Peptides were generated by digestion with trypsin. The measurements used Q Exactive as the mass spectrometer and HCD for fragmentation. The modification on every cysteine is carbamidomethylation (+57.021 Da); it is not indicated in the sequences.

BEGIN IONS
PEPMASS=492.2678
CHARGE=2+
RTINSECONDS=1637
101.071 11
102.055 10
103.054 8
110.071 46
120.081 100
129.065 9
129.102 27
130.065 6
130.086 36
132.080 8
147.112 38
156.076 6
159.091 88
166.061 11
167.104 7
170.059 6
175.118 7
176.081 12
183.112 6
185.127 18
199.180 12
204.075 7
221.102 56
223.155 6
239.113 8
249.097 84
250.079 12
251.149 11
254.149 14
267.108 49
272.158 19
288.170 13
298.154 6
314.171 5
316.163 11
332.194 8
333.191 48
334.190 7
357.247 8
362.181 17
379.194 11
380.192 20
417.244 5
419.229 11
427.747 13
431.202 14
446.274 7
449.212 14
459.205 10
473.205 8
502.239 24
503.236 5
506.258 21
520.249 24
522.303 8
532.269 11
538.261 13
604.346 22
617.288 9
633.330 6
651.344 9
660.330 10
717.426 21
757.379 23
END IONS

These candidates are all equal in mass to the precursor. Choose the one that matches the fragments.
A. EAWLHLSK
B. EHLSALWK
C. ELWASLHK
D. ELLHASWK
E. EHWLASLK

Choice B (EHLSALWK). A count of matched b and y ions gives 2 for A, 10 for B, 2 for C, 4 for D and 4 for E.

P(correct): 99%
Fragment assignments:
  102.055 a1
  110.071 imm(H)
  129.102 y1-H2O
  130.086 y1-NH3
  147.112 y1
  159.091 imm(W)
  185.127 internal-AL
  223.155 internal-HL-CO
  239.113 a2
  249.097 b2-H2O
  251.149 internal-HL
  254.149 internal-LSA-H2O
  267.108 b2
  272.158 internal-LSA
  316.163 y2-NH3
  333.191 y2
  362.181 b3-H2O
  380.192 b3
  419.229 y7-NH3++
  427.747 y7++
  446.274 y3
  449.212 b4-H2O
  520.249 b5-H2O
  538.261 b5
  604.346 y5
  633.330 b6-H2O
  651.344 b6
  717.426 y6